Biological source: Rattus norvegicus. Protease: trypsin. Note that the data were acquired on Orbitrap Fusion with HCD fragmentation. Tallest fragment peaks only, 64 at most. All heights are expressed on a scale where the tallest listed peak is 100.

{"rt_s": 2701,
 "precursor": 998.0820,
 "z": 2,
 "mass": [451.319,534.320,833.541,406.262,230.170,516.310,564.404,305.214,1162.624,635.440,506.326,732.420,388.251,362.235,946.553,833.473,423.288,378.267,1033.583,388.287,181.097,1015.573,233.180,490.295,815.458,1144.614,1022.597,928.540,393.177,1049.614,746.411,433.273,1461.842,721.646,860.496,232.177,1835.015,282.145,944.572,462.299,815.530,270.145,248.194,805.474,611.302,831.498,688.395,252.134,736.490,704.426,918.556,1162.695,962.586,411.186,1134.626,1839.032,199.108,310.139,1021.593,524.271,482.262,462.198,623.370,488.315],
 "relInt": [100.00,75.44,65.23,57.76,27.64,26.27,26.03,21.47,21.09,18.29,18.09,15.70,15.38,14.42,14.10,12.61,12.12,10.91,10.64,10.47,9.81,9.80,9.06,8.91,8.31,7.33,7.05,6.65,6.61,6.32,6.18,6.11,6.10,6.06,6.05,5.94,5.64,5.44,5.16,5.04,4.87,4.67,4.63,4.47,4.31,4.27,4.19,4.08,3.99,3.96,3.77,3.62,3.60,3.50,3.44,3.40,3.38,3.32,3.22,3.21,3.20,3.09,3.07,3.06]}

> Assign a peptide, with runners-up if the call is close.
[TMTpro]-TQPTTLSEPTAIK[TMTpro]
Estimated probability: 99%

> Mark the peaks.
mz,ion
451.319,y1
564.404,y2
635.440,y3
736.490,y4
833.541,y5
962.586,y6
1049.614,y7
1162.695,y8
1461.842,y11
406.262,b1
534.320,b2
732.420,b4
833.473,b5
946.553,b6
1033.583,b7
1162.624,b8
815.530,y5-H2O
944.572,y6-H2O
623.370,y9-H2O++
516.310,b2-H2O
815.458,b5-H2O
928.540,b6-H2O
1015.573,b7-H2O
1144.614,b8-H2O
378.267,a1
506.326,a2
704.426,a4
805.474,a5
918.556,a6
1134.626,a8
181.097,internal PT-H2O
199.108,internal PT
252.134,internal PTA-H2O
270.145,internal PTA
305.214,intact tag

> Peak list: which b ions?
b1, b2, b4, b5, b6, b7 and b8.

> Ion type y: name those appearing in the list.
y1, y2, y3, y4, y5, y6, y7, y8 and y11.

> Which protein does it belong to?
Dystrophin (Dmd, P11530), residues 856 to 868.

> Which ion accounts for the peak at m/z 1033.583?
Ion b7 is the peak at m/z 1033.583: the first 7 residues (TQPTTLS), charge 1+.